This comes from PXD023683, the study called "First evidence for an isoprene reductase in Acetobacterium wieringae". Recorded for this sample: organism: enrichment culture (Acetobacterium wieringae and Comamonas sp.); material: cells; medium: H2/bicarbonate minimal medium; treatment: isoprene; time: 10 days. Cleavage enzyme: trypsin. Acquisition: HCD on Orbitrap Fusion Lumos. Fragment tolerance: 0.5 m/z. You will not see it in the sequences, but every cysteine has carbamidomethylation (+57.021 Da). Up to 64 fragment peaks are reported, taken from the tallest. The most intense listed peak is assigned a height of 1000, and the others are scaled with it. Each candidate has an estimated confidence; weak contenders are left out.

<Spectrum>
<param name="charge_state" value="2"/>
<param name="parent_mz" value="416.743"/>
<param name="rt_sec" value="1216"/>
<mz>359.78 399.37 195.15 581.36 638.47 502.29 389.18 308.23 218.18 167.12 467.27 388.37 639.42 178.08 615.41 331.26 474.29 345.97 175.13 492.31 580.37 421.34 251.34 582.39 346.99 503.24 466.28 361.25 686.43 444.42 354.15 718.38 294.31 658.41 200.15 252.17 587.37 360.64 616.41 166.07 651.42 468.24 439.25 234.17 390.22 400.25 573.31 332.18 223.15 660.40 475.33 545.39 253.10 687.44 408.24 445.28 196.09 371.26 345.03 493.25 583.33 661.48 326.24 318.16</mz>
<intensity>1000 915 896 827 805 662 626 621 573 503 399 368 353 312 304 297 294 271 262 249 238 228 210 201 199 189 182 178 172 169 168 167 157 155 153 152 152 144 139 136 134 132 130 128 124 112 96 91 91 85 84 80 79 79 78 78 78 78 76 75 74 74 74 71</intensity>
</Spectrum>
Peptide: GHGHILAK - 75%; alternatively GHGHIIAK - 20%
The sequence fits with Ile and with Leu.
Neutral mass: 831.471 Da
Peak identities, taking the likeliest candidate: {"b2": 195.15, "y5": 581.36, "y6": 638.47, "b5": 502.29, "b4": 389.18, "b6++": 308.23, "y2": 218.18, "a2": 167.12, "y7++": 388.37, "y6 isotope": 639.42, "b6": 615.41, "y3": 331.26, "a5": 474.29, "y5 isotope": 582.39, "b5 isotope": 503.24, "a4": 361.25, "b7": 686.43, "y4": 444.42, "y2-H2O": 200.15, "b3": 252.17, "a6": 587.37, "b6 isotope": 616.41, "b3-H2O": 234.17, "b4 isotope": 390.22, "b7 isotope": 687.44, "b4-H2O": 371.26}